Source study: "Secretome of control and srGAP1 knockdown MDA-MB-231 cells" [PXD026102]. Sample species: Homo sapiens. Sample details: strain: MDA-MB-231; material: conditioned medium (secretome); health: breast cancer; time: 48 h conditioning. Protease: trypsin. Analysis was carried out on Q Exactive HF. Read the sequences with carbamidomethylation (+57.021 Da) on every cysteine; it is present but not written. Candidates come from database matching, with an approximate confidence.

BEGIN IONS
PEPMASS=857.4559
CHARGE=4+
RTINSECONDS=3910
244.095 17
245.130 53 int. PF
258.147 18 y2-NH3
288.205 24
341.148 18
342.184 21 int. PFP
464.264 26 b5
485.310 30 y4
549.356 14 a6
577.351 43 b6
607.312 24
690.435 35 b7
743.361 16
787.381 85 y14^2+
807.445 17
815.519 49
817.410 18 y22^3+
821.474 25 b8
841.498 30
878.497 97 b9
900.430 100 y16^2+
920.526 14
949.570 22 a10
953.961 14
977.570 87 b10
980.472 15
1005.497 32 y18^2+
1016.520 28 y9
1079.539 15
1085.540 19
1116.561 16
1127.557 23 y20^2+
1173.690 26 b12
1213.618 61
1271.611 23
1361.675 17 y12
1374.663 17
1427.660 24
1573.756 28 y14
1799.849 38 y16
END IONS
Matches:
1) AVVHGILMGVPVPFPIPEPDGCKSGINCPIQK	0.90
Modified residues: only the fixed ones
Elemental formula: C154H248N40O42S3
Monoisotopic mass: 3425.7662 Da
Bonds covered: 13 of 31
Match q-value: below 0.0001
Protein's organism: Homo sapiens
Residues the ladder does not order: A1-G5, P11-V12, P13-F14, P15-I16, P17-E18, P19-D20, G21-K23, S24-C28, P29-K32